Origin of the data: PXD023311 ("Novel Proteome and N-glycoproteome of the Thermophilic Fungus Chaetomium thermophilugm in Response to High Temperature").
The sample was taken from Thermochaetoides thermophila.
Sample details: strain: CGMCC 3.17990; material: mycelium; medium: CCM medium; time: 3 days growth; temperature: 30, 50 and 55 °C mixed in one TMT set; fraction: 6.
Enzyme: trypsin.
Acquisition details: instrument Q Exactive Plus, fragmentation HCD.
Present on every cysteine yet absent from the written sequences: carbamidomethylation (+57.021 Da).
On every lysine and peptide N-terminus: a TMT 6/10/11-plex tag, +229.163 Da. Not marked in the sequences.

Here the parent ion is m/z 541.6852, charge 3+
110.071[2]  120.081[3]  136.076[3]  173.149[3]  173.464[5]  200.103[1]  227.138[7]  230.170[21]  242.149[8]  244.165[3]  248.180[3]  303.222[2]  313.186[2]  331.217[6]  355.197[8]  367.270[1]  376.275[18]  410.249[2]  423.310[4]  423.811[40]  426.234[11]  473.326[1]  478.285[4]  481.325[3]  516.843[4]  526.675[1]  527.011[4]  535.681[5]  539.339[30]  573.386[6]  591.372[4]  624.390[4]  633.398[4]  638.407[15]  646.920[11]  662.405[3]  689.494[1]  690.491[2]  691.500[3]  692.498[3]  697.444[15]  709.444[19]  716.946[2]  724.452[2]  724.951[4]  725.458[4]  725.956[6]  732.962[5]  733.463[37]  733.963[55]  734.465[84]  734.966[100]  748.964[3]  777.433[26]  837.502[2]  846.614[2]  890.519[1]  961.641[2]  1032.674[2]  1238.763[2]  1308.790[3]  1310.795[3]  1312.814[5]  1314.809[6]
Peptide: TFLADIKK
Assignment confidence: confident
PTMs: only the fixed ones
Mass error: -2.3 ppm
Share of listed intensity explained: 28%
Backbone bonds with an ion: 7 of 7
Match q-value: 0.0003
Protein: Heat shock protein 70-like protein (CTHT_0015230, G0S1X9)
Observed mass: 1622.034 Da
Matched peaks:
  376.275 y1
  367.270 y2^2
  846.614 y3
  423.811 y3^2
  961.641 y4
  481.325 y4^2
  1032.674 y5
  516.843 y5^2
  573.386 y6^2
  646.920 y7^2
  331.217 b1
  478.285 b2
  591.372 b3
  662.405 b4
  777.433 b5
  890.519 b6
  624.390 b7^2
  638.407 y7-17^2
  303.222 a1
  535.681 p-18^3
  120.081 imm(F)
  230.170 tag ion